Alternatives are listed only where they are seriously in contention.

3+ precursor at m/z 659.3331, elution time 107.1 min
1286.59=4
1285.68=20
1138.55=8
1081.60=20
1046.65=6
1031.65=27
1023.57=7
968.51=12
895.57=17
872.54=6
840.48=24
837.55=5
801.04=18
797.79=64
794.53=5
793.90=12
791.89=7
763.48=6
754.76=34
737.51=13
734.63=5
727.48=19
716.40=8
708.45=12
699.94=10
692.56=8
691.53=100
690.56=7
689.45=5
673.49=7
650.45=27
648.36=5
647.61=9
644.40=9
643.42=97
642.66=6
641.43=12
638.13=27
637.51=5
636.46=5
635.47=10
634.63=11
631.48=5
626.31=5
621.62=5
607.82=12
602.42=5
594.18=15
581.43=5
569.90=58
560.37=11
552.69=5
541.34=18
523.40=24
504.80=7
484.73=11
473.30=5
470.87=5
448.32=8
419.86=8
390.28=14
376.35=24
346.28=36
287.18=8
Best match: [TMT6plex]-C[Carbamidomethyl]ASC[Carbamidomethyl]PYLGM[Oxidation]PAFK[TMT6plex]
Confidence in the match: 0.99
PTMs: a TMT 6/10/11-plex tag on the N-terminus, carbamidomethylation on C1, carbamidomethylation on C4, oxidation on M9 and a TMT 6/10/11-plex tag on K13
Calculated monoisotopic mass: 1974.9771 Da
Precursor mass error: +0.2 ppm
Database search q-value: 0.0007
Source protein: Anamorsin (CIAPIN1, Q6FI81)
Position in protein: 285-297
Organism: Homo sapiens
Measured neutral mass: 1974.977 Da
What each peak is:
346.28 → y4^2+
376.35 → y1
390.28 → b1
419.86 → y5^2+
448.32 → y6^2+
484.73 → b6^2+
504.80 → y7^2+
523.40 → y2
541.34 → b7^2+
569.90 → b8^2+
634.63 → b9-18^2+ or y9^2+
643.42 → b9^2+
673.49 → y4-18
691.53 → y4
692.56 → y4 isotope
708.45 → b4
727.48 → b11^2+
791.89 → b12-18^2+
793.90 → y12^2+
801.04 → b12^2+
895.57 → y6
968.51 → b6
1081.60 → b7
1138.55 → b8
1285.68 → b9
1286.59 → b9 isotope

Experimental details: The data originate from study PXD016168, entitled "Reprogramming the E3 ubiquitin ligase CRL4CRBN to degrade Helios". The origin of the sample is Homo sapiens. Sample conditions: run type: fraction series; strain: Jurkat; material: cells; health: T-cell acute lymphoblastic leukemia cell line; time: 4 hours; tmt channels: vehicle (DMSO) x3, ALV1 1 µM, ALV2 1 µM; fraction: 15. Cleavage enzyme: trypsin. The measurements used Orbitrap Fusion Lumos as the mass spectrometer and CID for fragmentation. Fragment m/z values are accurate only to about 0.5.